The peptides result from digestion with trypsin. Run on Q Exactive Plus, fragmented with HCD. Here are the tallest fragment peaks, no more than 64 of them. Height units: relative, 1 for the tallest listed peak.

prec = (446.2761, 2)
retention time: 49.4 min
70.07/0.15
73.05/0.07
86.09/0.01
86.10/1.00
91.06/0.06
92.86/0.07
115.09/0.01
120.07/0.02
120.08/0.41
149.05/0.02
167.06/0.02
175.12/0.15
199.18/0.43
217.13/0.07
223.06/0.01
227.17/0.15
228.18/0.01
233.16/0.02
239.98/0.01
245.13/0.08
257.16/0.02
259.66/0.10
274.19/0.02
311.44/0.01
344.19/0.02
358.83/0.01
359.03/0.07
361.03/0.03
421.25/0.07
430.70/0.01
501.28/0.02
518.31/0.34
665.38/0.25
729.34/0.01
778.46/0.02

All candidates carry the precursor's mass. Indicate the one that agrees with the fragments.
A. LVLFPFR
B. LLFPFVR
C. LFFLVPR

Result: B, LLFPFVR. Ion matches (b and y): 2 for A, 8 for B and 2 for C.

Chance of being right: 99%
Peak assignments: immonium L/I = 86.10 | a2 = 199.18 | immonium F = 120.08 | y4 = 518.31 | y5 = 665.38 | b2 = 227.17 | immonium P = 70.07 | y1 = 175.12 | y4 2+ = 259.66 | int. FP = 245.13 | int. FP-CO = 217.13 | y3 = 421.25 | y2-NH3 = 257.16 | int. PFV = 344.19 | y2 = 274.19 | y6 = 778.46 | y4-NH3 = 501.28 | b2 iso1 = 228.18